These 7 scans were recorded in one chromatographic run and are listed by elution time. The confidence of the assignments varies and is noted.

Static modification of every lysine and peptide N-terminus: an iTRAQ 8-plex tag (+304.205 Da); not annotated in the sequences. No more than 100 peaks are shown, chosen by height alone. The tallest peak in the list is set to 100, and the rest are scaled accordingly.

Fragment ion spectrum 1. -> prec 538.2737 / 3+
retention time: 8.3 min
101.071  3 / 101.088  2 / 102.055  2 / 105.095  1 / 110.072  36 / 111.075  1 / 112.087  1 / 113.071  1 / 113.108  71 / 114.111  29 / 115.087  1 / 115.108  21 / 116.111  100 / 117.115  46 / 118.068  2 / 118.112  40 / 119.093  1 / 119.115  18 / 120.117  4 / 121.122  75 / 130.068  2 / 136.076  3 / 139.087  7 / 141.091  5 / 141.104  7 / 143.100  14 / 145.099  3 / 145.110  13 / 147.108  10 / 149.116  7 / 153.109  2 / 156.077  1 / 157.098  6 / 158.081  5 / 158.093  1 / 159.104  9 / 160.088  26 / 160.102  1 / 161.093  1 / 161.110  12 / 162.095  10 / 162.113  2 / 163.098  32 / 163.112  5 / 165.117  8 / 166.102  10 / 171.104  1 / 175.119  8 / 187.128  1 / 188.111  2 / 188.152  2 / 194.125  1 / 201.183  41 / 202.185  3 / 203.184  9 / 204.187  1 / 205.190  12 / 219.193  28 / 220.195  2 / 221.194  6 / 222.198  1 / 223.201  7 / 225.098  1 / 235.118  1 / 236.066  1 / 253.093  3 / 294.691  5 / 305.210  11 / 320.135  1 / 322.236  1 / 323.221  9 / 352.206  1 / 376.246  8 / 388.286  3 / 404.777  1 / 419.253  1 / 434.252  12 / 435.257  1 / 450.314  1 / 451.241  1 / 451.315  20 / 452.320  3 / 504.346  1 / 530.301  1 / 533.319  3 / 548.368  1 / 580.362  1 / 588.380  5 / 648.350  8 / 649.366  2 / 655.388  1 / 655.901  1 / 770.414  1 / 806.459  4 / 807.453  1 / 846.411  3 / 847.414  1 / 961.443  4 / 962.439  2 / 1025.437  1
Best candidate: unknown
Precursor neutral mass: 1611.799 Da

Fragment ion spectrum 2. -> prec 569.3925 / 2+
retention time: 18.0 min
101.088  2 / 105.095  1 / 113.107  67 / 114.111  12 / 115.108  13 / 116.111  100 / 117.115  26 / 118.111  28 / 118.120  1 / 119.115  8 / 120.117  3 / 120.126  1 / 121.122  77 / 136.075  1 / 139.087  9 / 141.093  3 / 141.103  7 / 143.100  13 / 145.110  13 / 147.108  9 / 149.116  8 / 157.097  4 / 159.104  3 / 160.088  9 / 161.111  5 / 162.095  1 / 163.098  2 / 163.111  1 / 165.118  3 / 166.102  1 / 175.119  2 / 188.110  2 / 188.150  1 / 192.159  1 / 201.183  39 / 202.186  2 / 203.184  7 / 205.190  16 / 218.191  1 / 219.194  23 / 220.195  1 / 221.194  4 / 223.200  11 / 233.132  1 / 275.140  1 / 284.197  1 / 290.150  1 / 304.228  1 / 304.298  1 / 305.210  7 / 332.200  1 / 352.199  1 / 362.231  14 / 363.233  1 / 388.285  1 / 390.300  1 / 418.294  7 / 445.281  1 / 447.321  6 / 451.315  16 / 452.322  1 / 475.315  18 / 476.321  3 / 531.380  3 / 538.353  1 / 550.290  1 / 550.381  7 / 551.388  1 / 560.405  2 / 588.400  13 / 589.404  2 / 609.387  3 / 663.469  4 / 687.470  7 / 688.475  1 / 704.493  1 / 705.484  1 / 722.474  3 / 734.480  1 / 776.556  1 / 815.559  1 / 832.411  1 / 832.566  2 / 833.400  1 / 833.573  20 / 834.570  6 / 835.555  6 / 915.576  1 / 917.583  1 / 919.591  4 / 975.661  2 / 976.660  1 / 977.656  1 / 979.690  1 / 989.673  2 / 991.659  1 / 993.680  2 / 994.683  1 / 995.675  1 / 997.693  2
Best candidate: not identified
Precursor neutral mass: 1136.770 Da

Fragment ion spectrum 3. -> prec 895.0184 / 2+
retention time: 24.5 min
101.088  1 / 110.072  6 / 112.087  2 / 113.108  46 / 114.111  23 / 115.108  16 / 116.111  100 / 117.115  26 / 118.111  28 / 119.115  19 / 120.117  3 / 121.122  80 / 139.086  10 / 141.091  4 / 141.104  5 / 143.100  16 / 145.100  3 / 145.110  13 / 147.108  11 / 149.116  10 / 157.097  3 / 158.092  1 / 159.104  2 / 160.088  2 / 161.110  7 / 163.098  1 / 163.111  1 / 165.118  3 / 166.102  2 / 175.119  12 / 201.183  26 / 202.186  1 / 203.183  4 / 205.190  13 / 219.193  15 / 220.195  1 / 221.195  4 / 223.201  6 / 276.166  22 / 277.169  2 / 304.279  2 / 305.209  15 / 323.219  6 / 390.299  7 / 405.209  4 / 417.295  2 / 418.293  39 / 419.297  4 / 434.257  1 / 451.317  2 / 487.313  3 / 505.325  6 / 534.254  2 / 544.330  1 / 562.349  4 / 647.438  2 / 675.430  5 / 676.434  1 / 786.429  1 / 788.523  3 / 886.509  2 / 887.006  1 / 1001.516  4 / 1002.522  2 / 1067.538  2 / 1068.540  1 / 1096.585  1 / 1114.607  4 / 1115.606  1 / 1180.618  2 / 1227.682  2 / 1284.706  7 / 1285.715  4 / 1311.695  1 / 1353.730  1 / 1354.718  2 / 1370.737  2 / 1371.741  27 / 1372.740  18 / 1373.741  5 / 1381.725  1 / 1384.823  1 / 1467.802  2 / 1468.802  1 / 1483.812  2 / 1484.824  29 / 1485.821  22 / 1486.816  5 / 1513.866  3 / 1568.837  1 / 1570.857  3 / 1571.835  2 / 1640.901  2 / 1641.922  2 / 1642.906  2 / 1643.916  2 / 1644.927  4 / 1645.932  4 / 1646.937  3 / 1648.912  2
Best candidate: no confident match
Precursor neutral mass: 1788.022 Da

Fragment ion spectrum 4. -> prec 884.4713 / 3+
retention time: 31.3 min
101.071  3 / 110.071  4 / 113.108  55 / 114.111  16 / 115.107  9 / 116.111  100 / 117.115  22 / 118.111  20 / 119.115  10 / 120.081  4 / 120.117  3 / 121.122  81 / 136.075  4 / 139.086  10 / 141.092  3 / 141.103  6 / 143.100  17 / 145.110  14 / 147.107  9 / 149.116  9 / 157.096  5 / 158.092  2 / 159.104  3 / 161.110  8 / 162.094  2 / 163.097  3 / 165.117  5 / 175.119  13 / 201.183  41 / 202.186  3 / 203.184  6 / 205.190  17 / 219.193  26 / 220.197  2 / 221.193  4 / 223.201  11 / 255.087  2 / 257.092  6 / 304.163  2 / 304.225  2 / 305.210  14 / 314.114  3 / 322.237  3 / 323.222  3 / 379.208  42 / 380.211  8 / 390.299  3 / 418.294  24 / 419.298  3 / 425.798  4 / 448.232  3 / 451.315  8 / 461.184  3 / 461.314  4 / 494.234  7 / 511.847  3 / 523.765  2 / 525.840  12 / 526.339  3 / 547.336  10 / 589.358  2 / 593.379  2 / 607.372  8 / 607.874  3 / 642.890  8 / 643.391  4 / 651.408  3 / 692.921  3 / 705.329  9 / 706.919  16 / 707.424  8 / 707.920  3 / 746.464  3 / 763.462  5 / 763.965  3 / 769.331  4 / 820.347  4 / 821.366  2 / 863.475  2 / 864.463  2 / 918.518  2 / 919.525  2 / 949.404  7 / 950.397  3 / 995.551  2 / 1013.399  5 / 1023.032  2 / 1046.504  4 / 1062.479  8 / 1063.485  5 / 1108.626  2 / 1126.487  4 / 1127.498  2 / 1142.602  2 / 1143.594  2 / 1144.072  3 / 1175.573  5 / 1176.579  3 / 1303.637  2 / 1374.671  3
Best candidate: unidentified
Precursor neutral mass: 2650.392 Da

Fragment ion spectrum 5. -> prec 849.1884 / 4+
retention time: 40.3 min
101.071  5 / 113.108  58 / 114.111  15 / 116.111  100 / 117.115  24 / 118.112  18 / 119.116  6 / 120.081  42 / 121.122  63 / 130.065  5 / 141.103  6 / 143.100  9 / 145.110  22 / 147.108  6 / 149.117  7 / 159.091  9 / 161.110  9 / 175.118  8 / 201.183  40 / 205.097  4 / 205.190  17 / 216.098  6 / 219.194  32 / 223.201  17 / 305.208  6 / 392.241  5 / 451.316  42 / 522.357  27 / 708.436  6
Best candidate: no confident match
Precursor neutral mass: 3392.724 Da

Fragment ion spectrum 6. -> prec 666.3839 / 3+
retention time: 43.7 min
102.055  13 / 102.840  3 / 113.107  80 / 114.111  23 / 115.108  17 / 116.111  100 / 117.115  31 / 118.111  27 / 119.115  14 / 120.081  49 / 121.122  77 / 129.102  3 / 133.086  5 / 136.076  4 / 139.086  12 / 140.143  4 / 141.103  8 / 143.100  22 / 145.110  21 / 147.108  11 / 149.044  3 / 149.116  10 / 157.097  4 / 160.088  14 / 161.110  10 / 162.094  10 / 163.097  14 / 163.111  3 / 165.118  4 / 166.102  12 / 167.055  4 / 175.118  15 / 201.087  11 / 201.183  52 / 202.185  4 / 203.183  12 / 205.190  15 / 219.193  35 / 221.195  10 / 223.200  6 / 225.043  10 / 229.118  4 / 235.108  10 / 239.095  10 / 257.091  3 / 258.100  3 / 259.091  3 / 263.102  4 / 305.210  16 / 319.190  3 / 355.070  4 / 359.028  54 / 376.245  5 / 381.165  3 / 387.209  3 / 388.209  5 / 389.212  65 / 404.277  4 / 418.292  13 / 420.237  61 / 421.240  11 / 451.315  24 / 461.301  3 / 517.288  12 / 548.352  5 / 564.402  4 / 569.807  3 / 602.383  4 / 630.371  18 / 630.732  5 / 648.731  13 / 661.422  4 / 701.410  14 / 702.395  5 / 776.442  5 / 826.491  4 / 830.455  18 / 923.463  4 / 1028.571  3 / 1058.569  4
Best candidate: DPLAELDLKDFL (prob. 0.85)
Monoisotopic mass: 1996.1342 Da
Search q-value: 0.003
Precursor neutral mass: 1996.130 Da
Order not fixed by the main ion series: L6-D7, K9-L12
Peak annotations:
102.055	immonium E
113.107	tag reporter
114.111	tag reporter
115.108	tag reporter
116.111	tag reporter
117.115	tag reporter
118.111	tag reporter
119.115	tag reporter
121.122	tag reporter
305.210	whole tag
420.237	b1+
421.240	b1+ isotope
517.288	b2+
602.383	a3+
630.371	b3+
701.410	b4+
826.491	y4+
830.455	b5+
1058.569	b7+

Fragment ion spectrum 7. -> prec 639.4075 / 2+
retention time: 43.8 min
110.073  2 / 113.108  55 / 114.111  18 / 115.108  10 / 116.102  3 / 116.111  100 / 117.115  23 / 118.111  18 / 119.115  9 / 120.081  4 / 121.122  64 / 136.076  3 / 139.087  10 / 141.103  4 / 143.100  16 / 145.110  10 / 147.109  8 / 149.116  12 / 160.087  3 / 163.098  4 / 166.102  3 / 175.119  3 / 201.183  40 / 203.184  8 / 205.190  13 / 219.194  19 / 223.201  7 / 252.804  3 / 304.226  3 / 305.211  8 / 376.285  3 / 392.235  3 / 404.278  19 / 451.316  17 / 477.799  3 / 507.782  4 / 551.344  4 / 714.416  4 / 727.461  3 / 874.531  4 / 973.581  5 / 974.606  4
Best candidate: unassigned
Precursor neutral mass: 1276.800 Da

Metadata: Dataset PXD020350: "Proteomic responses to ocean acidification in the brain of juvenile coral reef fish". Source species: Acanthochromis polyacanthus. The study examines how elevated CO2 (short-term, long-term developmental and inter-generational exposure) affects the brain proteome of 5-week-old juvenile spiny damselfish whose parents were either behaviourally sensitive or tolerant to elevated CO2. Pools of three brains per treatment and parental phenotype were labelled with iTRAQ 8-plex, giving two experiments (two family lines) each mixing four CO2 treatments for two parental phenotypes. Sample details: material: whole brain; time: juvenile, 5 weeks old; extract: protein, tryptic peptides, SCX fractionated; mixed channels: control and elevated CO2 (short-term, long-term, inter-generational) for sensitive and tolerant parental phenotypes. The protease here was trypsin. What were the spectra measured on? Q Exactive HF.